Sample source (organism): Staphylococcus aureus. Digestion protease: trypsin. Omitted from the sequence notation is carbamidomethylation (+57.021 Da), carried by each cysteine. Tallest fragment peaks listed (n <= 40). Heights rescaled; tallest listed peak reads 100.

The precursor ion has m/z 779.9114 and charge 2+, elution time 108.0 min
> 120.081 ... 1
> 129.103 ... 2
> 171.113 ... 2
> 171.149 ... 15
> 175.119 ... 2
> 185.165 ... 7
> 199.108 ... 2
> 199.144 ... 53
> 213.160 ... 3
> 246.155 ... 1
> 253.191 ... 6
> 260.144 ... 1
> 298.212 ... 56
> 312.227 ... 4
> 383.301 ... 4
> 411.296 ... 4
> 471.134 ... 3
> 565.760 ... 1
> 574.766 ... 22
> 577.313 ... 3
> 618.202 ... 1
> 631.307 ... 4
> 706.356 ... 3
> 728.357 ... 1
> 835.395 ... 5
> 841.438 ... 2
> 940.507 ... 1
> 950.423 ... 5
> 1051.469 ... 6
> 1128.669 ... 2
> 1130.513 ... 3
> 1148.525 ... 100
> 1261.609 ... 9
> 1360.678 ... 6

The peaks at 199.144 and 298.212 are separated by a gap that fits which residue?
A gap of 99.068 fits valine (V), residue mass 99.068.

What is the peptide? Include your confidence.
  VVVIPTDEESMIAR, probability 0.99

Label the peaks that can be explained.
- y1 +R, 175.12
- y2 +A, 246.16
- y5 +SMI, 577.31
- y6 +E, 706.36
- y7 +E, 835.40
- y8 +D, 950.42
- y9 +T, 1051.47
- y10 +P, 1148.53
- y10++, 574.77
- y11 +I, 1261.61
- y11++, 631.31
- y12 +V, 1360.68
- b2 +VV, 199.14
- b3 +V, 298.21
- b4 +I, 411.30
- y10-H2O, 1130.51
- y10-H2O++, 565.76
- a2, 171.15
- a4, 383.30
- int(PT-CO), 171.11
- int(VI-CO), 185.17
- int(PT), 199.11
- int(VI), 213.16
- int(VVI), 312.23

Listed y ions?
y1, y2, y5, y6, y7, y8, y9, y10, y11 and y12.

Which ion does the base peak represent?
Peak m/z 1148.525 -> y10: the last 10 residues (PTDEESMIAR), charge 1+.